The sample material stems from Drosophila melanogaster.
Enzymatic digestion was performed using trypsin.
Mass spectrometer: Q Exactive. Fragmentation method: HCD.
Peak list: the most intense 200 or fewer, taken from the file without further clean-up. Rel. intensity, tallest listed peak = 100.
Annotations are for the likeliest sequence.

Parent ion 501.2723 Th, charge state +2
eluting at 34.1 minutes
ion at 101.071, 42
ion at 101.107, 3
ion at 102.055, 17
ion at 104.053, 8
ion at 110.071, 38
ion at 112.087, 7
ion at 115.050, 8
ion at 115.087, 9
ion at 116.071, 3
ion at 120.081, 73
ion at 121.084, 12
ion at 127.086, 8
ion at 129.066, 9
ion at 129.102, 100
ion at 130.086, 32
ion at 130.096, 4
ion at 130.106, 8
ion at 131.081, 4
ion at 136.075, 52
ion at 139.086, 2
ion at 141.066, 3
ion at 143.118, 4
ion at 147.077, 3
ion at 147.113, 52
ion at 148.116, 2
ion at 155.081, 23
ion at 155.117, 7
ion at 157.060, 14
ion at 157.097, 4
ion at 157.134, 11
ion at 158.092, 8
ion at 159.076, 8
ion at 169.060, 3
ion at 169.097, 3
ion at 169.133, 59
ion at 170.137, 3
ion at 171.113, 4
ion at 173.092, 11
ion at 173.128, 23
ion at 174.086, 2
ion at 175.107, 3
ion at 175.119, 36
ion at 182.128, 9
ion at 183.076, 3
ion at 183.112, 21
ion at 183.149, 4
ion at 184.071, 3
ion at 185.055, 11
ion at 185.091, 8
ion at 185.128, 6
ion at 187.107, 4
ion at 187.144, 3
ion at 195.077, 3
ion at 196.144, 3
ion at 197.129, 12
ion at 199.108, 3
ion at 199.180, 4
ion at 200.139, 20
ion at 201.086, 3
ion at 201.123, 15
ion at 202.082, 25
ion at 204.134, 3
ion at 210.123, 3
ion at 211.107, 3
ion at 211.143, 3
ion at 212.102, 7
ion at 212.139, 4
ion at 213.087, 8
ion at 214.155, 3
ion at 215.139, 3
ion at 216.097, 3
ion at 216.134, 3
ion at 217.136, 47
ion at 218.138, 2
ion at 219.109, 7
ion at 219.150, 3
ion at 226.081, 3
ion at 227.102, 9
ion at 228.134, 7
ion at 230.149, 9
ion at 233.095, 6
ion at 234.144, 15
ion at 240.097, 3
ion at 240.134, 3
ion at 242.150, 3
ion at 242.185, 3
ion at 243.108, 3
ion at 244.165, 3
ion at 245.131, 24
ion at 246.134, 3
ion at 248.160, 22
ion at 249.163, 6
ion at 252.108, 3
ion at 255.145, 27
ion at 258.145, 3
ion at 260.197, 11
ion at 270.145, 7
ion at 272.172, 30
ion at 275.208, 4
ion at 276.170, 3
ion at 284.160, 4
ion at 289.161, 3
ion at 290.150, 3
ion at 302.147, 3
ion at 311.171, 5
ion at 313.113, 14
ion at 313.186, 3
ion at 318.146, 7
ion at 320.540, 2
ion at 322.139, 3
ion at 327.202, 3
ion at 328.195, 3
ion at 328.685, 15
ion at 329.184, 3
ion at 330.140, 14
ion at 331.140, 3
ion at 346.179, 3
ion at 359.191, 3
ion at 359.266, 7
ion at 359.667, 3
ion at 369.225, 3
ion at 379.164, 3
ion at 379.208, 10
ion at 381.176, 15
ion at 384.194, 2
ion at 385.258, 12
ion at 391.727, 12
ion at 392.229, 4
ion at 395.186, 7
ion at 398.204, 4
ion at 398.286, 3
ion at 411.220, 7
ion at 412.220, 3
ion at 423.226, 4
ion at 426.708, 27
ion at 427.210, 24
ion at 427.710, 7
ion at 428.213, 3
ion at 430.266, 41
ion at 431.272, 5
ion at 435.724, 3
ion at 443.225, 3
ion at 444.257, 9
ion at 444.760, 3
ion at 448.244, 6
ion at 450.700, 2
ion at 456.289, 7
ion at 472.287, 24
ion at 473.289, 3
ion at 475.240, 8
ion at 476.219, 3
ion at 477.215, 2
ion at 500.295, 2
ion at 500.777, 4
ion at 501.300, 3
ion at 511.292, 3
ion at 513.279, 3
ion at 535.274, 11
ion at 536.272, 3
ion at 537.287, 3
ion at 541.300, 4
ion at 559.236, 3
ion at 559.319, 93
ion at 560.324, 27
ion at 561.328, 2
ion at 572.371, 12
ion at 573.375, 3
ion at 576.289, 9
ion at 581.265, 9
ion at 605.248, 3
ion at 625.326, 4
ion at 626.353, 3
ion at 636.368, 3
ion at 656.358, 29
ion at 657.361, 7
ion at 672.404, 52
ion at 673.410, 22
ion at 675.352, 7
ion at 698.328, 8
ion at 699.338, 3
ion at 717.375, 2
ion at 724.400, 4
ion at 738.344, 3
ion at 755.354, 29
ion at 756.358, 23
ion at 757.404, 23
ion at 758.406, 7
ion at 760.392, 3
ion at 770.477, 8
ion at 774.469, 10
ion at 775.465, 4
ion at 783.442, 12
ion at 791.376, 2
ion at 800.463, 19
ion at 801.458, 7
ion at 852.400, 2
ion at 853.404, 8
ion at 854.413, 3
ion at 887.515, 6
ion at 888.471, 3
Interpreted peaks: 175.119 y1 | 272.172 y2 | 385.258 y3 | 472.287 y4 | 559.319 y5 | 672.404 y6 | 800.463 y7 | 202.082 b2 | 330.140 b3 | 443.225 b4 | 158.092 y1-NH3 | 255.145 y2-NH3 | 228.134 y4-NH3++ | 328.195 y6-NH3++ | 783.442 y7-NH3 | 391.727 y7-H2O++ | 184.071 b2-H2O | 185.055 b2-NH3 | 313.113 b3-NH3 | 174.086 a2 | 302.147 a3 | 311.171 int. QLS-H2O | 329.184 int. QLS | 101.071 Imm-Q | 112.087 Imm-R-NH3 | 331.140 b3 isotope | 392.229 y7-H2O++ isotope | 473.289 y4 isotope | 560.324 y5 isotope | 561.328 y5 2nd isotope | 673.410 y6 isotope
Interpretation: SNQLSSLPR (confidence 0.99)
Mods: none
Molecular formula: C41H72N14O15
Monoisotopic mass: 1000.5302 Da
Explained intensity: 25%
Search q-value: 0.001
Protein: Leucine-rich repeat and calponin homology domain-containing protein (Lrch, Q960C5)
Residues: 154-162
Organism: Drosophila melanogaster
Neutral mass: 1000.530 Da
Order not fixed by the main ion series: S1-N2